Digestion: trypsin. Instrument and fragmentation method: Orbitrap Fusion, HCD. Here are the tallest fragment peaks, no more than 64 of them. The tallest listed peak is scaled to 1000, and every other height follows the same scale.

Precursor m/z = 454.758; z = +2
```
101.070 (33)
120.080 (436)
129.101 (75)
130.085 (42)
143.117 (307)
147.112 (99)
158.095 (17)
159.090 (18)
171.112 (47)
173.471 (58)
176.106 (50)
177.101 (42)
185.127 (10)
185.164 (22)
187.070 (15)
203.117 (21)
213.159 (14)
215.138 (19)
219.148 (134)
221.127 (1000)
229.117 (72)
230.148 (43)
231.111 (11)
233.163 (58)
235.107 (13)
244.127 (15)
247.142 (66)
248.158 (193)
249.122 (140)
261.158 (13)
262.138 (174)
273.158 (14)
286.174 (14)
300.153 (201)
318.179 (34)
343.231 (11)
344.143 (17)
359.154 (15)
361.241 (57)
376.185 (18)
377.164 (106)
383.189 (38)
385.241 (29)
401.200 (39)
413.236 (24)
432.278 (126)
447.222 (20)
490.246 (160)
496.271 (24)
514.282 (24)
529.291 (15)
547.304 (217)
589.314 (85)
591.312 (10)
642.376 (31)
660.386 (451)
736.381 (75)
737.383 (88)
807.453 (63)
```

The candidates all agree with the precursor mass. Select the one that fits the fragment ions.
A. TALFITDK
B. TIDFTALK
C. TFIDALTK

C fits best.

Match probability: 99%
Identified fragments: y1 147.112 | y2 248.158 | y3 361.241 | y4 432.278 | y5 547.304 | y6 660.386 | y7 807.453 | b2 249.122 | y1-H2O 129.101 | y1-NH3 130.085 | y2-H2O 230.148 | y3-H2O 343.231 | y5-H2O 529.291 | y6-H2O 642.376 | b2-H2O 231.111 | a2 221.127 | int. AL 185.127 | int. DA 187.070 | int. LT 215.138 | int. ID 229.117 | int. FI-CO 233.163 | int. FI 261.158 | int. ALT 286.174 | int. IDA 300.153 | int. FID 376.185 | int. DALT 401.200 | int. IDAL 413.236 | int. FIDA 447.222 | imm(F) 120.080
Further peaks fit a co-eluting peptide: GLFVIDDK (2+, m/z 453.75): b2 171.112 | y2 262.138 | b3 318.179 | y3 377.164 | y4 490.246 | y5 589.314 | y6 736.381